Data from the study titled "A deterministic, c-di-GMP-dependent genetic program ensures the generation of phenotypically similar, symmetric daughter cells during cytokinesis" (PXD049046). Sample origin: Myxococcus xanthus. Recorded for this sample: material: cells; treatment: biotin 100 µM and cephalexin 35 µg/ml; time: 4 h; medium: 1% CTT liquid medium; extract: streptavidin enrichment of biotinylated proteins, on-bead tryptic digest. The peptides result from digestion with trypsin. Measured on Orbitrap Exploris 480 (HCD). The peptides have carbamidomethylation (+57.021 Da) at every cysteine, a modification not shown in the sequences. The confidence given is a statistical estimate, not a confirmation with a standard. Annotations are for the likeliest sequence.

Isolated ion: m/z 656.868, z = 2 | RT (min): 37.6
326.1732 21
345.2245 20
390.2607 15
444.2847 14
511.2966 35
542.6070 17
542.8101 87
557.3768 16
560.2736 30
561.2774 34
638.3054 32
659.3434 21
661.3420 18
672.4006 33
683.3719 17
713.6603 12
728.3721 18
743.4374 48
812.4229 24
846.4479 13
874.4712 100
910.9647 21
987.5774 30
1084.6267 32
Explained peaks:
b3 326.1732
y3 345.2245
y4 444.2847
y10(2+) 542.8101
y5 557.3768
y6 672.4006
y7 743.4374
y8 874.4712
y9 987.5774
y10 1084.6267
ID: DLPLMADLVIGR, probability 99%
Modifications: none
Formula: C58H101N15O17S
Monoisotopic mass: 1311.7221 Da
Share of listed intensity explained: 57%
Bonds covered: 8 of 11
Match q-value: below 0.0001
Precursor neutral mass: 1311.721 Da